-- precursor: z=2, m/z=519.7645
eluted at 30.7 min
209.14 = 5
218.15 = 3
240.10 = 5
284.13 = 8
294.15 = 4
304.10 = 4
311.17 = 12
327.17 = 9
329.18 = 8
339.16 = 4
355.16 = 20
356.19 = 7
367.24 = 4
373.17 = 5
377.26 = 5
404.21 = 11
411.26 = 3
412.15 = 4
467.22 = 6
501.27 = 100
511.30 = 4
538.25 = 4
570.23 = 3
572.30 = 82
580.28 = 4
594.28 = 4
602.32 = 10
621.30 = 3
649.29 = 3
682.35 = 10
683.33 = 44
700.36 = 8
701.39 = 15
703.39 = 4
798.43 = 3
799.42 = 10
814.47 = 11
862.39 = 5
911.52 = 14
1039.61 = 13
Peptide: (pyro)-QQVQAPGEAK (very high)
PTMs: cyclisation to pyroglutamate on the N-terminus; Monoisotopic mass: 1037.5142 Da; Mass error: +0.3 ppm; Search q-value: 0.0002; Protein match: Periplasmic nitrate reductase (napA, Q8XE47); Measured neutral mass: 1037.514 Da; Order not fixed by the main ion series: Q1-Q2, G7-E8, A9-K10
Fragment assignments:
501.27  y5
572.30  y6
683.33  y7-NH3
355.16  int APGE
404.21  y4
682.35  y7-H2O
799.42  y8
700.36  y7
329.18  y3-H2O
284.13  int PGE
356.19  int QVQ
467.22  b4
339.16  b3
538.25  b5
218.15  y2

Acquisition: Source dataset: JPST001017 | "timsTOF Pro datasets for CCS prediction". This one is from Escherichia coli. Sample details: run type: fraction series; extract: tryptic digest, SCX StageTip fractionation; fraction: SCX fraction 2. Protease: trypsin. Data were collected on timsTOF Pro.